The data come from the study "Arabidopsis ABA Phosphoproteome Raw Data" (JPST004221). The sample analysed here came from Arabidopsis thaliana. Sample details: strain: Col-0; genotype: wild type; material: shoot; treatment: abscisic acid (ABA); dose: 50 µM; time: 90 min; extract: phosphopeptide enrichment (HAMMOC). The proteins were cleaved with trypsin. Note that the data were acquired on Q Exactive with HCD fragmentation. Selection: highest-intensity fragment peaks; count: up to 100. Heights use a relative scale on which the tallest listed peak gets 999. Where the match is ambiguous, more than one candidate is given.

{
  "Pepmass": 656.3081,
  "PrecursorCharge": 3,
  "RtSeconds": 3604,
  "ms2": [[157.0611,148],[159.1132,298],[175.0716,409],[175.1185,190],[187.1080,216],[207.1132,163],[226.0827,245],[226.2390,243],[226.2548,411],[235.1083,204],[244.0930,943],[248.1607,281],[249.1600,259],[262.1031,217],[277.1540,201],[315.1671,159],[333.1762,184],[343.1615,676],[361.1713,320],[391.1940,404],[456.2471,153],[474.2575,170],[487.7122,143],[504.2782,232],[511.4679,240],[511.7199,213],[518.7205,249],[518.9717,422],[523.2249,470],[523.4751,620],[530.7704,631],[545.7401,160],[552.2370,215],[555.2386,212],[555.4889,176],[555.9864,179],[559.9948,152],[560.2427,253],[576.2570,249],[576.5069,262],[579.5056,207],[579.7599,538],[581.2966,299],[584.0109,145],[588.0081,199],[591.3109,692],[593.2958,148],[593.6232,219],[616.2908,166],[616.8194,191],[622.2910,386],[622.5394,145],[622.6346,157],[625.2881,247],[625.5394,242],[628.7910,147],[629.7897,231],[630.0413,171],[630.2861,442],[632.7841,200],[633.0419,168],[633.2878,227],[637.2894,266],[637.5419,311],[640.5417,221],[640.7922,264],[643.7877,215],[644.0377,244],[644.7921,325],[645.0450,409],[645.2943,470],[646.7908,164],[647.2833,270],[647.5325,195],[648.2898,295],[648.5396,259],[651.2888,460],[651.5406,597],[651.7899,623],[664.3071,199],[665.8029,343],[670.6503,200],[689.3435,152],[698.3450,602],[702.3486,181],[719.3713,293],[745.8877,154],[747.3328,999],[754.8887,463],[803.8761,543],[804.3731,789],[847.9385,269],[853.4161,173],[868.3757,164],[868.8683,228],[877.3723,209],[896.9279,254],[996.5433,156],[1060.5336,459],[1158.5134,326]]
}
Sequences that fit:
  SSSVLYATPLS(+79.97)M(+15.99)KEETK 0.75
  SSSVLYATPLSM(+15.99)KEET(+79.97)K 0.20
Observed mass: 1965.902 Da
Ion assignments for the leading candidate: 747.33 is y12^2+; 244.09 is b3-18; 804.37 is y13^2+ 13C; 343.16 is b4-18; 530.77 is y9-98^2+; 698.35 is y12-98^2+; 803.88 is y13^2+; 579.76 is y9^2+; 754.89 is y13-98^2+; 1060.53 is y9-98; 630.29 is y10^2+; 175.07 is b2; 391.19 is y6^2+; 665.80 is y11^2+; 1158.51 is y9; 361.17 is b4; 581.30 is y10-98^2+; 248.16 is y2; 847.94 is y15-98^2+; 896.93 is y15^2+; 262.10 is b3; 616.82 is y11-98^2+; 333.18 is a4; 853.42 is y14^2+; 474.26 is b5; 456.25 is b5-18; 157.06 is b2-18